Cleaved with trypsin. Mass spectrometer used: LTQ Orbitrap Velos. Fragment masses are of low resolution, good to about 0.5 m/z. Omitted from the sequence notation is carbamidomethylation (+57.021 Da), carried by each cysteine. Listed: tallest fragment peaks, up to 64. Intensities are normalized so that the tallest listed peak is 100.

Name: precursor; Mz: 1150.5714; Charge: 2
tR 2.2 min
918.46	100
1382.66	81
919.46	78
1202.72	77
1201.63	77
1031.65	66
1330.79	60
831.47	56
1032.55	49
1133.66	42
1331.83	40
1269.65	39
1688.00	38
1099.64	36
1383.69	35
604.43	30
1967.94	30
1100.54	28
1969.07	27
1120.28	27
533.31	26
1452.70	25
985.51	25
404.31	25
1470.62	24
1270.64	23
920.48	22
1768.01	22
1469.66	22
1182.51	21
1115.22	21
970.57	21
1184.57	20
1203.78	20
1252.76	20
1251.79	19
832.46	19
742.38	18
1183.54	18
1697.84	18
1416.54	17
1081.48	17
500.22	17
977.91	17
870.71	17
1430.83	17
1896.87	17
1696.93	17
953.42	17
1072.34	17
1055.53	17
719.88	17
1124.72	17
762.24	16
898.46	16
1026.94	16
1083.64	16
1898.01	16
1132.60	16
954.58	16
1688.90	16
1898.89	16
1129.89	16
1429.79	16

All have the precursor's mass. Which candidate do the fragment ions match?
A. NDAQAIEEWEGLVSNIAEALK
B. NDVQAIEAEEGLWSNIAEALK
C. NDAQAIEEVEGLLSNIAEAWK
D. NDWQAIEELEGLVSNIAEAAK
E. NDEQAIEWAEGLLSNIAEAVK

Best fit: C

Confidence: 0.99
Peak assignments:
404.31  y(3)
533.31  y(4)
604.43  y(5)
831.47  y(7)
918.46  y(8)
1031.65  y(9)
1201.63  y(11)
1330.79  y(12)
1429.79  y(13)
1688.00  y(15)
500.22  b(5)
742.38  b(7)
970.57  b(9)
1099.64  b(10)
1269.65  b(12)
1382.66  b(13)
1469.66  b(14)
1696.93  b(16)
1768.01  b(17)
1896.87  b(18)
1967.94  b(19)
953.42  b(9)-NH3
1081.48  b(10)-H2O
1252.76  b(12)-NH3
1452.70  b(14)-NH3
832.46  y(7) isotope
1032.55  y(9) isotope
1100.54  b(10) isotope
1270.64  b(12) isotope
1331.83  y(12) isotope
1383.69  b(13) isotope
1430.83  y(13) isotope
1470.62  b(14) isotope
1688.90  y(15) isotope
1697.84  b(16) isotope
1898.01  b(18) isotope
1969.07  b(19) isotope